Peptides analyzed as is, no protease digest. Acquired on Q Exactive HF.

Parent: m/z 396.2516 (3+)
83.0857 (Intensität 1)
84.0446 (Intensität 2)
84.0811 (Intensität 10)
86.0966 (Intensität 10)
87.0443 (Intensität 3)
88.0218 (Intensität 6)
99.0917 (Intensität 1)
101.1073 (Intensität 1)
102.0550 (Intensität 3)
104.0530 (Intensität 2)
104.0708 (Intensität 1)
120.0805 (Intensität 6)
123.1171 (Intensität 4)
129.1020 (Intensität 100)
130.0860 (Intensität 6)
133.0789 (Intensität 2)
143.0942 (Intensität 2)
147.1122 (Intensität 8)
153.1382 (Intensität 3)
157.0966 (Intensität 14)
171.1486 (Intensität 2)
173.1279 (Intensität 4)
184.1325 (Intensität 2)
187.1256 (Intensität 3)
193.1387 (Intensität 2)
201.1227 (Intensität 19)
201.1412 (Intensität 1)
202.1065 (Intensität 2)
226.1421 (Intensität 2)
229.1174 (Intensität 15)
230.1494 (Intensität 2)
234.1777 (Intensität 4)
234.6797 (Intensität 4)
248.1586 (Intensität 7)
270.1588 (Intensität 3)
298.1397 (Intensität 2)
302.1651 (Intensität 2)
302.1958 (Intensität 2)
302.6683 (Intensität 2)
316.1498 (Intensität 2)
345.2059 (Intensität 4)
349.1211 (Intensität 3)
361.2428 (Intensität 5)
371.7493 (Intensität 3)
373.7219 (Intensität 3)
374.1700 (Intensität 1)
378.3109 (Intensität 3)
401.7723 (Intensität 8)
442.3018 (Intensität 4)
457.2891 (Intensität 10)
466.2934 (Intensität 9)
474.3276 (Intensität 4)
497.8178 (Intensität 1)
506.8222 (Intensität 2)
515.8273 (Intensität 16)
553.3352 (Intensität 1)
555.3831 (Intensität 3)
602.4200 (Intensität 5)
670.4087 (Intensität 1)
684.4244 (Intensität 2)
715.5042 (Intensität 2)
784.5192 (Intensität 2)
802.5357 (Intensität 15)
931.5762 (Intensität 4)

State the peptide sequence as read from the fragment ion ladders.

The precursor appears at m/z 396.2516 with charge 3+; its neutral mass is 1185.733 Da.

y series, read from the C-terminus, starting from water plus a proton (19.018):
y1 147.1122: +128.0944 = K
y2 248.1586: +101.0464 = T
y3 361.2428: +113.0842 = L/I
y4 474.3276: +113.0848 = L/I
y5 602.4200: +128.0924 = K
y6 715.5042: +113.0842 = L/I
y7 802.5357: +87.0315 = S
y8 931.5762: +129.0405 = E
The whole peptide (MH+) lies 255.16 above the last y ion, matching a gap, perhaps R + V

Reading, N- to C-terminus: <255.16>ESLKLLTK (unresolved stretches are given as masses). Read L as L or I.

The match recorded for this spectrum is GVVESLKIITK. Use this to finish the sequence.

The gap of 255.16 is GVV, calculated 255.158.
The whole peptide comes to 1185.733 Da, against 1185.733 measured.

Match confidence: 0.99
Peak labels: 84.0446 is Imm-E-H2O | 84.0811 is Imm-K-NH3 | 86.0966 is Imm-L/I | 101.1073 is Imm-K | 102.0550 is Imm-E | 129.1020 is a2 | 130.0860 is y1-NH3 | 147.1122 is y1 | 157.0966 is b2 | 173.1279 is SL-CO internal | 201.1227 is SL internal | 229.1174 is VE internal | 230.1494 is y2-H2O | 248.1586 is y2 | 298.1397 is VES-H2O internal | 316.1498 is VES internal | 361.2428 is y3 | 401.7723 is y7++ | 442.3018 is SLKI internal | 457.2891 is y8-H2O++ | 466.2934 is y8++ | 474.3276 is y4 | 506.8222 is y9-H2O++ | 515.8273 is y9++ | 602.4200 is y5 | 715.5042 is y6 | 784.5192 is y7-H2O | 802.5357 is y7 | 931.5762 is y8